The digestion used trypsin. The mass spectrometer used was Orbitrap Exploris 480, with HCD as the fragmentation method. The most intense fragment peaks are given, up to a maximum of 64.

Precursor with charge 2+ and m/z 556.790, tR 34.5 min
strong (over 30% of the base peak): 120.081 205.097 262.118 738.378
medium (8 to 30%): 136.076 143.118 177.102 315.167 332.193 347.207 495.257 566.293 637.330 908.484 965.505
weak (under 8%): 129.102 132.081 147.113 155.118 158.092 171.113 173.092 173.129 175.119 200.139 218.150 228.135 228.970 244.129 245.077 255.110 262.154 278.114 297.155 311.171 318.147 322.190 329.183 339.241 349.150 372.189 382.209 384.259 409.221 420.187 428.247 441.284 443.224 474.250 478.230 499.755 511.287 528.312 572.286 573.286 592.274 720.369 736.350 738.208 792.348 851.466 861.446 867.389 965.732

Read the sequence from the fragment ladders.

At charge 2+, a precursor m/z of 556.790 gives a neutral mass of 1111.565 Da.

y series, read from the C-terminus, starting from water plus a proton (19.018):
y1 147.113: +128.095 = K
y2 218.150: +71.037 = A
y3 332.193: +114.043 = N
y4 495.257: +163.064 = Y
y5 566.293: +71.036 = A
y6 637.330: +71.037 = A
y7 738.378: +101.048 = T
y8 851.466: +113.088 = L/I
y9 908.484: +57.018 = G
y10 965.505: +57.021 = G
Remaining mass between the last y ion and MH+: 147.07 = F

b series | from N-terminus | start H+ (1.007):
b2 205.097: +204.090 = a gap, perhaps F + G
b3 262.118: +57.021 = G

Sequence matched: FGGLTAAYNAK (theoretical mass 1111.566 Da). Caveat: nothing in these steps tells L from I.

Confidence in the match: 99%
Assignments: Imm-F = 120.081, y1-H2O = 129.102, Imm-Y = 136.076, internal GL-CO = 143.118, y1 = 147.113, internal GL = 171.113, internal TA = 173.092, a2 = 177.102, y2-H2O = 200.139, b2 = 205.097, y2 = 218.150, internal GGL = 228.135, internal TAA = 244.129, b3 = 262.118, internal YN = 278.114, y3-NH3 = 315.167, internal GGLT = 329.183, y3 = 332.193, internal AYN = 349.150, internal AAYN = 420.187, y10-H2O++ = 474.250, y4-NH3 = 478.230, y4 = 495.257, y5 = 566.293, y6 = 637.330, y7-H2O = 720.369, y7 = 738.378, y8 = 851.466, y9 = 908.484, y10 = 965.505